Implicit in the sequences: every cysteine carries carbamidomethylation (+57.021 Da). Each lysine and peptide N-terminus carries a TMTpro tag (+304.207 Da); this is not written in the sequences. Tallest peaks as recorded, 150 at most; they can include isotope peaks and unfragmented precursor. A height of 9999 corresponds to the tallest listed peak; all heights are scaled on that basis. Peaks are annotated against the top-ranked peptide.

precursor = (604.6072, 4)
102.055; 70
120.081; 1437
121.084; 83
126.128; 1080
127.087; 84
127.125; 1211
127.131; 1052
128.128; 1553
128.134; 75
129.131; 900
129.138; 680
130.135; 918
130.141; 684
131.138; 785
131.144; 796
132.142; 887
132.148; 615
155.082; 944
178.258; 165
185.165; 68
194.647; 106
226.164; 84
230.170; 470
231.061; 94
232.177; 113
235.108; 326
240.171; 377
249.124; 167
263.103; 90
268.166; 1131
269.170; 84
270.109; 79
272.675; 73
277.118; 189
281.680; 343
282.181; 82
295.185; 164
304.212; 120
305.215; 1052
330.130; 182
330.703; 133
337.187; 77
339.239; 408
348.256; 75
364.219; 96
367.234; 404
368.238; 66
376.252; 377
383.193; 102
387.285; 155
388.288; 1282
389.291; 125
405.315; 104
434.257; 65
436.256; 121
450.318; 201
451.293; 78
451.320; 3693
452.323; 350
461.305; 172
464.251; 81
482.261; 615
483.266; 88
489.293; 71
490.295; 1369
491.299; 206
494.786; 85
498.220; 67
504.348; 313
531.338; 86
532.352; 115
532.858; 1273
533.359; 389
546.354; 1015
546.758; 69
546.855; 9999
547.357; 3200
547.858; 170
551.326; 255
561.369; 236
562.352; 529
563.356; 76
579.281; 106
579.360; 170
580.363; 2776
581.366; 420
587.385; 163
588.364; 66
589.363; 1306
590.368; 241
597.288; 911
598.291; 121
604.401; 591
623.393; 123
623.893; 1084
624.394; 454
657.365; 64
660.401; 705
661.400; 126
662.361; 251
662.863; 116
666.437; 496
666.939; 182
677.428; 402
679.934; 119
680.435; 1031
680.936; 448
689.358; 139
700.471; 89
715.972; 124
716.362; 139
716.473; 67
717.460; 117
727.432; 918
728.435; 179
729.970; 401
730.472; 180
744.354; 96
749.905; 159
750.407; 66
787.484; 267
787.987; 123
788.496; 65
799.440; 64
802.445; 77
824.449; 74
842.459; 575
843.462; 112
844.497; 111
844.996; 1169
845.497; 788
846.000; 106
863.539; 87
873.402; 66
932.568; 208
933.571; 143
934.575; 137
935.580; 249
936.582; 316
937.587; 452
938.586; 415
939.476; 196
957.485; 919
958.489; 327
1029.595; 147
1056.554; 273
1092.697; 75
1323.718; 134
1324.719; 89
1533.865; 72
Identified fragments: y1 at 451.32, y1^2 at 226.16, y2 at 580.36, y3 at 727.43, y3^2 at 364.22, y4 at 842.46, y5 at 957.49, y6 at 1056.55, y9 at 1323.72, y9^2 at 662.36, b1 at 376.25, b2 at 490.30, b3 at 589.36, b4 at 660.40, b5 at 1092.70, b5^2 at 546.86, b7^2 at 623.89, b8^2 at 680.44, b9^2 at 729.97, b10^2 at 787.48, b11^2 at 845.00, y2-18 at 562.35, y2-18^2 at 281.68, y4-18 at 824.45, y5-18 at 939.48, a1 at 348.26, a3 at 561.37, int(PG-28) at 127.09, int(PG) at 155.08, int(DD) at 231.06, int(DF-28) at 235.11, int(FE-28) at 249.12, int(DF) at 263.10, int(PGL) at 268.17, int(FE) at 277.12, int(VDD) at 330.13, int(PGLV) at 367.23, int(PGLVD) at 482.26, int(AK) at 504.35, int(KPG) at 587.39, int(PGLVDD) at 597.29, int(VAKP) at 700.47, int(NVAK) at 717.46, immonium E at 102.06, immonium F at 120.08, tag ion at 305.22, reporter ion at 126.13, reporter ion at 127.13, reporter ion at 127.13, reporter ion at 128.13, reporter ion at 128.13, reporter ion at 129.13, reporter ion at 129.14, reporter ion at 130.14, reporter ion at 130.14, reporter ion at 131.14, reporter ion at 131.14, reporter ion at 132.14, reporter ion at 132.15, immonium F iso1 at 121.08, int(PGL) iso1 at 269.17, y2-18^2 iso1 at 282.18, int(PGLV) iso1 at 368.24, y1 iso1 at 452.32, int(PGLVD) iso1 at 483.27, b2 iso1 at 491.30, b5^2 iso1 at 547.36, b5^2 iso2 at 547.86, y2-18 iso1 at 563.36, y2 iso1 at 581.37, b3 iso1 at 590.37, int(PGLVDD) iso1 at 598.29, b7^2 iso1 at 624.39, b4 iso1 at 661.40, y9^2 iso1 at 662.86, b8^2 iso1 at 680.94, y3 iso1 at 728.44, b9^2 iso1 at 730.47, b10^2 iso1 at 787.99, y4 iso1 at 843.46, b11^2 iso1 at 845.50, b11^2 iso2 at 846.00, y5 iso1 at 958.49, y9 iso1 at 1324.72
Call: ANVAKPGLVDDFEK [almost certain]
Molecular formula: C91[13C]21H182N20[15N]6O31; Mass error: +0.2 ppm; Matched intensity: 80%; Backbone bonds with an ion: 12 of 13; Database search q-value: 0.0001; Source protein: ATP synthase peripheral stalk subunit d, mitochondrial (Atp5pd, Q9DCX2); Precursor neutral mass: 2414.400 Da; Residues whose order the peaks leave open: P6-G7

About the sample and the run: Sample origin: Mus musculus. The sample: material: heart. The sample was digested using trypsin. Instrument used: Orbitrap Fusion Lumos. Fragmentation used: HCD.